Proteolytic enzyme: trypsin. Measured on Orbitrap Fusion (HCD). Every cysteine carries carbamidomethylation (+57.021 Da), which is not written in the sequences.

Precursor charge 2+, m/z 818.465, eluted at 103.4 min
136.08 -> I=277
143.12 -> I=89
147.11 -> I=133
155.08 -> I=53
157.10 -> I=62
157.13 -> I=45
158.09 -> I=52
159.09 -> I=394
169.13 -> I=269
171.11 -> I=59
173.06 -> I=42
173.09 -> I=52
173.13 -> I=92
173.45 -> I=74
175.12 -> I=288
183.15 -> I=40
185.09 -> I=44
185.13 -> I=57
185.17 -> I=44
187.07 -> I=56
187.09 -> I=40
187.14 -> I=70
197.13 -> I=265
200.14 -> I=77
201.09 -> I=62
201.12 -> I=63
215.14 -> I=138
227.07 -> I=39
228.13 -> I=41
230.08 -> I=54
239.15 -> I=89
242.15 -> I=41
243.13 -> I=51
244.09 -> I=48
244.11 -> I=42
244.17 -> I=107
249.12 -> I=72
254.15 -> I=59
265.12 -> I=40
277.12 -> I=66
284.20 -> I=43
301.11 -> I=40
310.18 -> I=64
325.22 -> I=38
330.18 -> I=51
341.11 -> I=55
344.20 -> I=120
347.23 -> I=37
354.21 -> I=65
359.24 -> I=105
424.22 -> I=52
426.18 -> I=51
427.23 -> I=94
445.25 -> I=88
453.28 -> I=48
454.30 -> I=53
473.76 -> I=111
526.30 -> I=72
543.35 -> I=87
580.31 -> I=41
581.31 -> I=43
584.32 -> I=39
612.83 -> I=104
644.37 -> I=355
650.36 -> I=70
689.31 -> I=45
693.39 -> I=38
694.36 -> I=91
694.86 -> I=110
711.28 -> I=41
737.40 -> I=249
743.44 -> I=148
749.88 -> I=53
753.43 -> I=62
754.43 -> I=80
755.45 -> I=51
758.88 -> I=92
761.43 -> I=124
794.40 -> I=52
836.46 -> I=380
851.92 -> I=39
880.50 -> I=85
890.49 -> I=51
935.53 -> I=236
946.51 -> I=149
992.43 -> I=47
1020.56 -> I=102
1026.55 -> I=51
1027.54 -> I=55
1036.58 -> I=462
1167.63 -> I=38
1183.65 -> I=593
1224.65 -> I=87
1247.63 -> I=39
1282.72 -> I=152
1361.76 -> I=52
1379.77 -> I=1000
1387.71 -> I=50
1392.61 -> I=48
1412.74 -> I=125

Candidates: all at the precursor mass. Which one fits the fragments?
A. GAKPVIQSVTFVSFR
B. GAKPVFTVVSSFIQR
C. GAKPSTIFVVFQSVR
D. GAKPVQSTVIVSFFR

Which one? B, GAKPVFTVVSSFIQR.

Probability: 99%
Peak labels:
158.09: y1-NH3
175.12: y1
239.15: b3-H2O
325.22: int(KPV)
344.20: int(PVF)
354.21: b4
445.25: int(PVFT)
453.28: b5
650.36: y5
737.40: y6
754.43: y13^2
836.46: y7
935.53: y8
1036.58: y9
1183.65: y10
1282.72: y11
1361.76: y12-H2O
1379.77: y12